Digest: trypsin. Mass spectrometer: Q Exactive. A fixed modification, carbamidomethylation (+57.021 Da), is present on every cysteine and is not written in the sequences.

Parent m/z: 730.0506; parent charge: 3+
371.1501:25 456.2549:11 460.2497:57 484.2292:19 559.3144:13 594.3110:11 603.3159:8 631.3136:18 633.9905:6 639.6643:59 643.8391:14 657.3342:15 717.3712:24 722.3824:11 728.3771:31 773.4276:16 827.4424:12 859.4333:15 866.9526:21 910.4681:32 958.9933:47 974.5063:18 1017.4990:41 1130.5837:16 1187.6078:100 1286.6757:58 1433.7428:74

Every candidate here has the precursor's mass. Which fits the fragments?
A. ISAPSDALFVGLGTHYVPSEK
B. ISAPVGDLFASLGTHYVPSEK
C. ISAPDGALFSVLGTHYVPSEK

Answer: A
The b and y ions that match come to 14 for A, 7 for B and 7 for C.

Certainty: 99%
Interpreted peaks: 1187.6078: y11, 1433.7428: y13, 639.6643: y18^3, 1286.6757: y12, 958.9933: y18^2, 1017.4990: y9, 910.4681: y17^2, 717.3712: y13^2, 866.9526: y16^2, 631.3136: int. PSDALF, 1130.5837: y10, 859.4333: y7, 643.8391: y12^2, 559.3144: y5, 594.3110: y11^2, 722.3824: y6